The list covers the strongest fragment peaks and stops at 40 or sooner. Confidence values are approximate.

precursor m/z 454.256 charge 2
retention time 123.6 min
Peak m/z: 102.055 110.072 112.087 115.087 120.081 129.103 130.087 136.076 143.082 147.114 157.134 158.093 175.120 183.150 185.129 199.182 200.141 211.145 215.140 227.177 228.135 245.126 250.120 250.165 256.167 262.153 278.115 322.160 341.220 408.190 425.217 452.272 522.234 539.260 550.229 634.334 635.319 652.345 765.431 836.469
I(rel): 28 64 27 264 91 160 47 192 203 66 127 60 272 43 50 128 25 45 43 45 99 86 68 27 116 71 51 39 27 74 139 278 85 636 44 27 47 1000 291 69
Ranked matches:
1. AAILNYSR: 99%
Modifications: none; Calculated monoisotopic mass: 906.4923 Da; Backbone bonds with an ion: 7 of 7; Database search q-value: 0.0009; Measured neutral mass: 906.497 Da
Peaks accounted for: 112.087 (R-NH3 immonium); 115.087 (a2); 136.076 (Y immonium); 143.082 (b2); 157.134 (internal AI-CO); 158.093 (y1-NH3); 175.120 (y1); 185.129 (internal AI); 199.182 (internal IL-CO); 200.141 (internal LN-CO); 227.177 (internal IL); 228.135 (internal LN); 245.126 (y2-NH3); 250.120 (internal NY-CO); 256.167 (b3); 262.153 (y2); 278.115 (internal NY); 341.220 (internal ILN); 408.190 (y3-NH3); 425.217 (y3); 522.234 (y4-NH3); 539.260 (y4); 634.334 (y5-H2O); 635.319 (y5-NH3); 652.345 (y5); 765.431 (y6); 836.469 (y7)

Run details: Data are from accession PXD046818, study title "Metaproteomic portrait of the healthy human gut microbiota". Conditions of this sample: organism: human gut metagenome; material: feces; clinical group: healthy. Proteins were cut into peptides with trypsin. Instrument = orbitrap; fragmentation = HCD.